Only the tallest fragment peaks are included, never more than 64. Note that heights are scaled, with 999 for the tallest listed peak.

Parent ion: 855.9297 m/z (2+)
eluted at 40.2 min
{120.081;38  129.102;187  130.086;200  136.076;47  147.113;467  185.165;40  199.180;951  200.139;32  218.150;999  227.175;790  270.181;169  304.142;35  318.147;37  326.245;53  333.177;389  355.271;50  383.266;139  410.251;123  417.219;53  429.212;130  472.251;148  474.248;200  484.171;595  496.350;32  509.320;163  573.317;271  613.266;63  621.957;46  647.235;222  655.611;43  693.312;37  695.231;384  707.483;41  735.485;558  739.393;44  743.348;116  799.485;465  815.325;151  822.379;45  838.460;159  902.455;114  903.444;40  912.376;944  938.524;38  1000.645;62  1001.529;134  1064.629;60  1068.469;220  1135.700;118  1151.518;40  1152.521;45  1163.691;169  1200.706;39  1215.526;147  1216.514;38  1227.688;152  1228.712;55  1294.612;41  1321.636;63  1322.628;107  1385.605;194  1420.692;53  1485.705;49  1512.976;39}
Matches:
  LIVGLM[+15.9949]RPPAYC[+47.9847]DAK, probability 0.90
Calculated mass: 1709.8481 Da | Mass error: -1.9 ppm | Matched intensity: 78% | Species: Homo sapiens
Fragment annotation: 147.113 = y1 +K, 218.150 = y2 +A, 333.177 = y3 +D, 484.171 = y4 +C[+47.9847], 647.235 = y5 +Y, 815.325 = y7 +PA, 912.376 = y8 +P, 1068.469 = y9 +R, 693.312 = y12²⁺ +GLM[+15.9949], 227.175 = b2 +LI, 326.245 = b3 +V, 383.266 = b4 +G, 496.350 = b5 +L, 799.485 = b7 +M[+15.9949]R, 1064.629 = b10 +PPA, 1227.688 = b11 +Y, 129.102 = y1-H2O, 130.086 = y1-NH3, 200.139 = y2-H2O, 1151.518 = y10-CH4SO, 1420.692 = y13-CH4SO, 735.485 = b7-CH4SO, 1163.691 = b11-CH4SO, 199.180 = a2, 355.271 = a4, 270.181 = internal IVG, 304.142 = internal M[+15.9949]R, 318.147 = internal GLM[+15.9949], 417.219 = internal VGLM[+15.9949], 429.212 = internal PPAY, 474.248 = internal GLM[+15.9949]R, 695.231 = internal PPAYC[+47.9847]D, 136.076 = Imm-Y, 1152.521 = y10-CH4SO+i

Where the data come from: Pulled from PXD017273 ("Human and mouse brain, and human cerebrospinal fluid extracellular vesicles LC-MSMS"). The study covers Homo sapiens and Mus musculus. Experimental condition: material: cerebrospinal fluid extracellular vesicles; extract: phosphatidylserine affinity capture (MagCapture), in-gel digestion. For digestion, trypsin was used. Mass spectrometer: Q Exactive HF. Fragmentation method: HCD.